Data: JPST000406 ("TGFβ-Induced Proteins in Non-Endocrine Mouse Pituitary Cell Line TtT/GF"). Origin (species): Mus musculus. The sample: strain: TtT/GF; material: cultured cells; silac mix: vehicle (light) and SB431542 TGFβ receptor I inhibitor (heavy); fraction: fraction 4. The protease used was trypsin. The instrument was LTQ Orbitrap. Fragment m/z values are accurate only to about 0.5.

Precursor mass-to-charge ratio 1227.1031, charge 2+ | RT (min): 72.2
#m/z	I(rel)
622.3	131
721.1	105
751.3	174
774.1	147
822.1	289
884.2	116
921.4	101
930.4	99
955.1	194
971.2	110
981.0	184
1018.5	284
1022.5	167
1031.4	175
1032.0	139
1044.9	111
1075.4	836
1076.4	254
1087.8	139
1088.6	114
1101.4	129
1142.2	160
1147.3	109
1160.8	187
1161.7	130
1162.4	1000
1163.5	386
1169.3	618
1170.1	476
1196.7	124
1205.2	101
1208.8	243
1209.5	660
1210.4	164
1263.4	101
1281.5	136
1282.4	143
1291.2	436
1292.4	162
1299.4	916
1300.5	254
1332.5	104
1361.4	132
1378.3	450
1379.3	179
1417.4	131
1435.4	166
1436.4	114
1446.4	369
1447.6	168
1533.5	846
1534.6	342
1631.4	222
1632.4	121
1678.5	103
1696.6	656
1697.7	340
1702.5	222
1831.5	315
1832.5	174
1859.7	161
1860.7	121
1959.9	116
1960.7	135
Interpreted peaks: 822.1 y7, 1075.4 y10 +GPV, 1162.4 y11 +S, 1299.4 y12 +H, 1446.4 y13 +F, 1533.5 y14 +S, 1696.6 y15 +Y, 1859.7 y16 +Y, 930.4 y16 2+, 1960.7 y17 +T, 981.0 y17 2+, 1031.4 y18 2+ +T, 1087.8 y19 2+ +L, 1169.3 y20 2+ +Y, 1291.2 b10, 1378.3 b11 +S, 1435.4 b12 +G, 1631.4 b14 +PV, 1702.5 b15 +A, 1831.5 b16 +E, 1044.9 b18 2+ +QE, 1101.4 b19 2+ +I, 1282.4 y12-NH3, 1417.4 b12-H2O, 921.4 y8 or y16-H2O 2+, 1076.4 y10 isotope, 1163.5 y11 isotope, 1292.4 b10 isotope, 1300.5 y12 isotope, 1379.3 b11 isotope, 1436.4 b12 isotope, 1534.6 y14 isotope, 1632.4 b14 isotope, 1697.7 y15 isotope, 1832.5 b16 isotope, 1860.7 y16 isotope
First choice: DYLTTYYSFHSGPVAEQEIVK[Label:13C(6)]
Confidence in the match: confident
Alternatives: none
Molecular formula: C107[13C]6H163N25O36
Monoisotopic mass: 2452.1894 Da
Mass error: +0.9 ppm
Cleavages seen: 17 of 20
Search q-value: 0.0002
From protein: Indolethylamine N-methyltransferase (Inmt, P40936)
Species: Mus musculus